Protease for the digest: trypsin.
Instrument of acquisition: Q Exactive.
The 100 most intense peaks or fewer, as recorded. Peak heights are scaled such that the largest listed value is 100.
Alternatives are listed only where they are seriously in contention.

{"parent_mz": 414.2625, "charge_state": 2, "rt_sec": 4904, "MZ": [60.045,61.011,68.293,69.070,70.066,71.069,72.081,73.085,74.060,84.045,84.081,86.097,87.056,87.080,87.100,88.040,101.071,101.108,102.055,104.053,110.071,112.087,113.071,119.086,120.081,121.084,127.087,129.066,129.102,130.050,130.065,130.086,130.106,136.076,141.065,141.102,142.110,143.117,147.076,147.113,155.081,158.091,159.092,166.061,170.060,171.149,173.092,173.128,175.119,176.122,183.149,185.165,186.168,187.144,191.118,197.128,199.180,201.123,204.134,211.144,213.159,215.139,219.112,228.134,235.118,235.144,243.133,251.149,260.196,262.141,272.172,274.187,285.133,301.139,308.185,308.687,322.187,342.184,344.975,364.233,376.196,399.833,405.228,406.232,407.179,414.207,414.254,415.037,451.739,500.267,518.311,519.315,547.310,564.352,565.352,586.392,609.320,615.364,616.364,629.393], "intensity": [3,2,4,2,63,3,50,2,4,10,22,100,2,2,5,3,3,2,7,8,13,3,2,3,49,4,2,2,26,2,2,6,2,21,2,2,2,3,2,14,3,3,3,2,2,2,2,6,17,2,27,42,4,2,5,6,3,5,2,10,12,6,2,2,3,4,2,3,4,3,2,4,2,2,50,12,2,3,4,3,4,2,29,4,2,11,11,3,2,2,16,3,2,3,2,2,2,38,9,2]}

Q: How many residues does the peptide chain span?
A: It contains 7 residues.

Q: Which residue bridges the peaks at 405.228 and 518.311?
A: A residue mass of 113.084, that of leucine or isoleucine (L/I), matches the observed gap of 113.083.

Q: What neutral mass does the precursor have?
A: M = (m/z − 1.00728) × 2 = 826.510 Da.

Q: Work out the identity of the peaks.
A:
m/z 175.119: y1 +R
m/z 274.187: y2 +V
m/z 405.228: y3 +M
m/z 518.311: y4 +I
m/z 615.364: y5 +P
m/z 308.185: y5^2
m/z 213.159: b2 +VL
m/z 158.091: y1-NH3
m/z 251.149: y4-NH3^2
m/z 185.165: a2
m/z 183.149: int. LP-CO
m/z 211.144: int. LP
m/z 342.184: int. PIM
m/z 70.066: imm P
m/z 72.081: imm V
m/z 86.097: imm L/I
m/z 104.053: imm M
m/z 112.087: imm R-NH3
m/z 71.069: imm P+i
m/z 73.085: imm V+i
m/z 87.100: imm L/I+i
m/z 176.122: y1+i
m/z 186.168: a2+i
m/z 308.687: y5^2+i
m/z 406.232: y3+i
m/z 519.315: y4+i
m/z 616.364: y5+i

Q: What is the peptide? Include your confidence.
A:
- VLPIMVR 95%